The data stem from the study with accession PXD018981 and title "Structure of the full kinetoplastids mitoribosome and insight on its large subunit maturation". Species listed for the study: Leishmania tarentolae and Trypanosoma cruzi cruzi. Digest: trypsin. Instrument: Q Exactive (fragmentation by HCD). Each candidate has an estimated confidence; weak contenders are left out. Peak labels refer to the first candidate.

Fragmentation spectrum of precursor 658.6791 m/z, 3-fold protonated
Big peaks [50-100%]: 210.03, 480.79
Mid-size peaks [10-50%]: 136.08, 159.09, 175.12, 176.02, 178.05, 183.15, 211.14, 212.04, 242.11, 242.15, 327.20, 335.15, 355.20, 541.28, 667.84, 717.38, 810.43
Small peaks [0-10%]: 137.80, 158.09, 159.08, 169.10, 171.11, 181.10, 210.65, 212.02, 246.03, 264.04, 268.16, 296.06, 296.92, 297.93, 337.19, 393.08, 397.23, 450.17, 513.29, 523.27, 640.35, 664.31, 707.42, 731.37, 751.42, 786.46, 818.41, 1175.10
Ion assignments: 158.09 -> y1-NH3 | 159.08 -> int. AS | 159.09 -> immonium W | 175.12 -> y1 | 183.15 -> int. PL-CO | 211.14 -> int. PL | 242.11 -> b3 | 268.16 -> int. GPL | 327.20 -> a4 | 337.19 -> b4-H2O | 355.20 -> b4 | 397.23 -> int. PLW | 480.79 -> y8++ | 513.29 -> a5 | 523.27 -> b5-H2O | 541.28 -> b5 | 640.35 -> b6 | 667.84 -> y12++ | 707.42 -> y6 | 717.38 -> y13++ | 810.43 -> y14++
Potential peptides:
1) SGPLWVGSDDPRASKFVR | 90%
Molecular formula: C88H136N26O26; Calculated monoisotopic mass: 1973.0119 Da; Error: +1.8 ppm; Bonds covered: 7 of 17; Organism: Leishmania tarentolae; Residues whose order the peaks leave open: S1-P3, G7-D10, P11-R12, A13-V17